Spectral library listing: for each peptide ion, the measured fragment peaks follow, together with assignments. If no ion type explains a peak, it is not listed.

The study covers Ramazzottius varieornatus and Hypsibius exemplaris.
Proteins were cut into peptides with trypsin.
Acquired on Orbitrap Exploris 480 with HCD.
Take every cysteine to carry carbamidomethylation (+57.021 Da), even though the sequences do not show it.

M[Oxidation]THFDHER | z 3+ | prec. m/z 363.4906
120.0810 : 415 imm F, 175.1196 : 672 y1, 221.1131 : 817 y3^2, 280.7950 : 475 y6^3, 304.1610 : 999 y2,
420.6920 : 944 y6^2, 441.2218 : 738 y3, 556.2474 : 378 y4, 703.3120 : 681 y5
Confidence in the match: firm, 99%

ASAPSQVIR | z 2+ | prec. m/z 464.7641
101.0713 : 16 imm Q, 131.0816 : 136 a2, 141.0657 : 153 b2-H2O, 141.1020 : 48 internal AP-CO, 157.0967 : 50 internal PS-CO,
159.0764 : 147 b2, 167.0814 : 132 internal PS-H2O, 169.0974 : 41 internal AP, 175.1193 : 96 y1, 185.0922 : 83 internal PS,
212.1031 : 266 b3-H2O, 216.0983 : 17 internal SQ, 230.1158 : 14 b3, 288.2035 : 39 y2, 295.1395 : 36 internal PSQ-H2O,
313.1519 : 23 internal PSQ, 341.2026 : 13 y6-H2O^2, 341.7003 : 25 y6-NH3^2, 350.2112 : 990 y6^2, 385.7292 : 108 y7^2,
387.2715 : 65 y3, 412.2214 : 28 internal PSQV, 497.3183 : 15 y4-H2O, 498.3035 : 16 y4-NH3, 515.3297 : 142 y4,
525.3030 : 13 internal PSQVI, 584.3566 : 20 y5-H2O, 602.3628 : 440 y5, 682.3915 : 31 y6-NH3, 699.4150 : 999 y6,
770.4526 : 205 y7, 857.4849 : 54 y8
Confidence in the match: firm, 99%

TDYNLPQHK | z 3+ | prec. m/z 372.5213
129.1020 : 122 y1-H2O, 130.0867 : 99 y1-NH3, 136.0758 : 999 imm Y, 147.1129 : 126 y1, 189.0870 : 192 a2,
199.0726 : 62 b2-H2O, 217.0834 : 217 b2, 226.1178 : 111 internal PQ, 250.1192 : 61 internal YN-CO, 251.1032 : 681 internal DY-CO,
266.1614 : 217 y2-H2O, 278.1131 : 477 internal YN, 279.0986 : 134 internal DY, 284.1715 : 495 y2, 363.1777 : 199 internal PQH,
368.7137 : 38 y6^2, 380.1449 : 84 b3, 393.1400 : 188 internal DYN, 395.2067 : 90 y3-NH3, 450.2417 : 55 y7^2,
491.2737 : 85 y4-H2O, 494.1902 : 57 b4, 509.2841 : 966 y4, 622.3696 : 228 y5, 719.3780 : 62 y6-NH3,
736.4106 : 252 y6
Confidence in the match: firm, 99%